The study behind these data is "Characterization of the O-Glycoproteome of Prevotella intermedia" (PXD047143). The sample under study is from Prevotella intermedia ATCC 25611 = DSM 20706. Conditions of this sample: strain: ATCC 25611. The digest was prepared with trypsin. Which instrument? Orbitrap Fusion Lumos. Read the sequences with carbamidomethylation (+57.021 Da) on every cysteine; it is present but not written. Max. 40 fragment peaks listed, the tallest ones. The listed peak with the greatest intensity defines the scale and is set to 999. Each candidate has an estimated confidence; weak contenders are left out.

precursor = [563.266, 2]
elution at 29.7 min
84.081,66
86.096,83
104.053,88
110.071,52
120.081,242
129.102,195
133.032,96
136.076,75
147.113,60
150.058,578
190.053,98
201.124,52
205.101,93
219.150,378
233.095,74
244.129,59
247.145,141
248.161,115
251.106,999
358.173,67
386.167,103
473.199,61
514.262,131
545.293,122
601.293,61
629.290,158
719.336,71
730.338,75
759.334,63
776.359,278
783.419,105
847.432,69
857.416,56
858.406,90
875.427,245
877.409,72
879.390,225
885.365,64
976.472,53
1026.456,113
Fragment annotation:
- y1 +M, 150.058
- y2 +T, 251.106
- y8, 879.390
- y9 +F, 1026.456
- b2 +VF, 247.145
- b6, 719.336
- b7 +G, 776.359
- b8 +V, 875.427
- b9 +T, 976.472
- y2-H2O, 233.095
- b7-NH3, 759.334
- b8-H2O, 857.416
- b8-NH3, 858.406
- a2, 219.150
- a8, 847.432
- internal-VT, 201.124
- internal-DK, 244.129
- internal-DKN, 358.173
- internal-NDGV, 386.167
- internal-DKND, 473.199
- immonium K-NH3, 84.081
- immonium M, 104.053
- immonium F, 120.081
Best candidate: VFDKNDGVTM (confidence 0.99)
PTMs: none; Formula: C48H76N12O17S; Calculated monoisotopic mass: 1124.5172 Da; Matched intensity: 72%; Bonds covered: 6 of 9; Termini: one end was not made by the enzyme; Order taken from the database: D3-D6